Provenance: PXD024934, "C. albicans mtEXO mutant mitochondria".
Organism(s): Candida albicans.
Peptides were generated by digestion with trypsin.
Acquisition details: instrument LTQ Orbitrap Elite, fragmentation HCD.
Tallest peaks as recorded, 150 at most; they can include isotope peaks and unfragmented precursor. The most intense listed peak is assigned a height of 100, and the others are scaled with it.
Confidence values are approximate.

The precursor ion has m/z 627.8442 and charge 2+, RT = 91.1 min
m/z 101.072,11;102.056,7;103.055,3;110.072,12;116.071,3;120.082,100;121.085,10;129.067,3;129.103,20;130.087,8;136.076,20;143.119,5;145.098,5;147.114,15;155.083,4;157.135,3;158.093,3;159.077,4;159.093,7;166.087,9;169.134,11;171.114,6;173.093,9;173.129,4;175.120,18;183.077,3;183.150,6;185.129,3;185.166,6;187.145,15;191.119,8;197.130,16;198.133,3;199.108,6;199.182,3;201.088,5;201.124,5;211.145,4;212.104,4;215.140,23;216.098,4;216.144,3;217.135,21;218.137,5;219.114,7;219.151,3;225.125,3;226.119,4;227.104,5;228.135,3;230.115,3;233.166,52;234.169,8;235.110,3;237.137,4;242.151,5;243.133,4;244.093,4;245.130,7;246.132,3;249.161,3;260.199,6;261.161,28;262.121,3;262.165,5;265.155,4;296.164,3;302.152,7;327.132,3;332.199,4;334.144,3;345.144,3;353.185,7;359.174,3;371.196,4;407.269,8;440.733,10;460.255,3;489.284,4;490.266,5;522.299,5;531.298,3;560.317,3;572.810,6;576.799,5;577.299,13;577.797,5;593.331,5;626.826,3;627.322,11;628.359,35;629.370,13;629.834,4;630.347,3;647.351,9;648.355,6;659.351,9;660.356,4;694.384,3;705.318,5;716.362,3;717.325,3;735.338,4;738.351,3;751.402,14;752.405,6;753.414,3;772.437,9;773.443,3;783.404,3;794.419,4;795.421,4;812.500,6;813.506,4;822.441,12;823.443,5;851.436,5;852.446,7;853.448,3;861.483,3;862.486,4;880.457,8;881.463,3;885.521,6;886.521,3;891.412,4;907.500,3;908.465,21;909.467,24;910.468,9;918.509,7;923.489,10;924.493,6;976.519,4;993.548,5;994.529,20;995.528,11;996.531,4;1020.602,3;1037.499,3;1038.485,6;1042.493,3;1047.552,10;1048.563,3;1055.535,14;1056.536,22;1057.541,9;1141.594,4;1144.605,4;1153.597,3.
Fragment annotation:
- y1, 147.114
- y2, 260.199
- y3, 407.269
- y4, 522.299
- y5, 593.331
- y6, 694.384
- y7, 751.402
- y8, 822.441
- y9, 923.489
- y10, 994.529
- y11, 1141.594
- b2, 261.161
- b3, 332.199
- y1-18, 129.103
- y1-17, 130.087
- y10-18, 976.519
- a2, 233.166
- int(TAG-18), 212.104
- int(TAG), 230.115
- int(ADF), 334.144
- int(GTAD), 345.144
- Imm-F, 120.082
- Imm-F iso1, 121.085
- a2 iso1, 234.169
- b2 iso1, 262.165
- y7 iso1, 752.405
- y7 iso2, 753.414
- y8 iso1, 823.443
- y9 iso1, 924.493
- y10 iso1, 995.528
- y10 iso2, 996.531
First choice: IFATAGTADFIK (confidence 99%)
Mods: none
Theoretical neutral mass: 1253.6656 Da
Error: +6.6 ppm
Share of listed intensity explained: 33%
Bond coverage: 11 of 11
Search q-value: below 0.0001
Taxon: Candida albicans
Observed mass: 1253.674 Da
Stretches of unproven order: none